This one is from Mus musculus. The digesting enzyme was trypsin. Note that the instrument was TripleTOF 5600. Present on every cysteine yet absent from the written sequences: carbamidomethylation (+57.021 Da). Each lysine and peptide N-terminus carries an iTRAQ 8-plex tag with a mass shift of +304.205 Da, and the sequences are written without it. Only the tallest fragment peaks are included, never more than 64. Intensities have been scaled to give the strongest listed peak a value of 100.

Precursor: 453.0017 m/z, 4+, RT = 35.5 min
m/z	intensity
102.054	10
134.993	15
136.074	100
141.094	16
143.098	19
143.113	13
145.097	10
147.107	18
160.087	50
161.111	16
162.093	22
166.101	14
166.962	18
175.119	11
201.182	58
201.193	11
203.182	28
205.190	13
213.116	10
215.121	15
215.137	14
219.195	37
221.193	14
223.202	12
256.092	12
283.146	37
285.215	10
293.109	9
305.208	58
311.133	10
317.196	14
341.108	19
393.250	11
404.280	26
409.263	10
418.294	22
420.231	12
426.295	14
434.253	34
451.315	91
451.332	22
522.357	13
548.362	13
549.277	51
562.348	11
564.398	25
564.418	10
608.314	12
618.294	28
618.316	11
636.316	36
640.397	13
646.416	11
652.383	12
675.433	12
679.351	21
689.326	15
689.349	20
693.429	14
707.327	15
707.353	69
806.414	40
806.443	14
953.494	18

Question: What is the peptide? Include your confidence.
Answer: EDSAVFYELK (99%)

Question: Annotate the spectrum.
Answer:
mz,ion
102.054,imm. E
136.074,imm. Y
305.208,tag ion
434.253,b1
451.315,y1
549.277,b2
564.398,y2
608.314,a3
618.294,b3-H2O
636.316,b3
675.433,y3-H2O
679.351,a4
707.353,b4
806.414,b5
953.494,b6

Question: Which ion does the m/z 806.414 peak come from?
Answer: Assignment for m/z 806.414: b5, i.e. the first 5 residues (EDSAV), charge 1+.

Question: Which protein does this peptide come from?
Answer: Probable ATP-dependent RNA helicase DDX23 (Ddx23, D3Z0M9), residues 770 to 779.